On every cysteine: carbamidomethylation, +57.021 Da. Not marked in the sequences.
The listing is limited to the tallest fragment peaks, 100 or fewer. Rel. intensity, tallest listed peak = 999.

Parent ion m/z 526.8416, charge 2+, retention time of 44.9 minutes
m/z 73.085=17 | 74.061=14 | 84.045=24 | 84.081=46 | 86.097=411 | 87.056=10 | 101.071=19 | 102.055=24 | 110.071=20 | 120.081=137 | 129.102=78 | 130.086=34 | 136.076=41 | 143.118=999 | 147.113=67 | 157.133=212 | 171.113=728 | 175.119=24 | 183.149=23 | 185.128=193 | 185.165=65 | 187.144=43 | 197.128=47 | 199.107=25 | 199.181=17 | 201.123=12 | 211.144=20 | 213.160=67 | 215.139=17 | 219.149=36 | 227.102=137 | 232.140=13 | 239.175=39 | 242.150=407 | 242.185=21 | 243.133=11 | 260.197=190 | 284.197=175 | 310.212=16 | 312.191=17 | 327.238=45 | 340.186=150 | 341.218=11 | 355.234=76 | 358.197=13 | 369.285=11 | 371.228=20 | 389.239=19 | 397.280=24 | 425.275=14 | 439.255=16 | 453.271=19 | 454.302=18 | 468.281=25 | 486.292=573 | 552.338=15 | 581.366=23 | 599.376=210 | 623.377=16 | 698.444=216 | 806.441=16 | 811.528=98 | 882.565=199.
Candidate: AVALVIPELK (prob. 0.98)
Modifications: none; Molecular formula: C50H89N11O13; Error: +4.3 ppm; Share of listed intensity explained: 90%; Bonds covered: 8 of 9; Precursor neutral mass: 1051.669 Da
Marked peaks:
147.113: y1+
260.197: y2+
389.239: y3+
486.292: y4+
599.376: y5+
698.444: y6+
811.528: y7+
882.565: y8+
171.113: b2+
242.150: b3+
355.234: b4+
454.302: b5+
129.102: y1-H2O+
130.086: y1-NH3+
242.185: y2-H2O+
371.228: y3-H2O+
468.281: y4-H2O+
581.366: y5-H2O+
143.118: a2+
327.238: a4+
157.133: int AL-CO
183.149: int IP-CO
185.128: int AL
185.165: int LV-CO
199.107: int PE-CO
211.144: int IP
213.160: int LV
215.139: int EL-CO
227.102: int PE
243.133: int EL
284.197: int VAL
310.212: int VIP
340.186: int IPE
397.280: int ALVI
439.255: int VIPE
453.271: int IPEL
84.045: E-H2O immonium
84.081: K-NH3 immonium
86.097: L/I immonium
102.055: E immonium

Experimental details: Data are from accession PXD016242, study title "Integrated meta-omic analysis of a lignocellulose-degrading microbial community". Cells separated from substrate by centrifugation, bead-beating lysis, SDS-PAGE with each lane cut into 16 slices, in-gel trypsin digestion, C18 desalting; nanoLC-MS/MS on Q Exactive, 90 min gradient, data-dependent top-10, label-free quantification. Conditions of this sample: organism: SEM1b microbial consortium (Ruminiclostridium thermocellum, Coprothermobacter proteolyticus, Methanothermobacter thermautotrophicus and others); material: cells from culture; medium: spruce cellulose medium; time: 23 h. Protein digestion was performed with trypsin. Instrument: Q Exactive, HCD.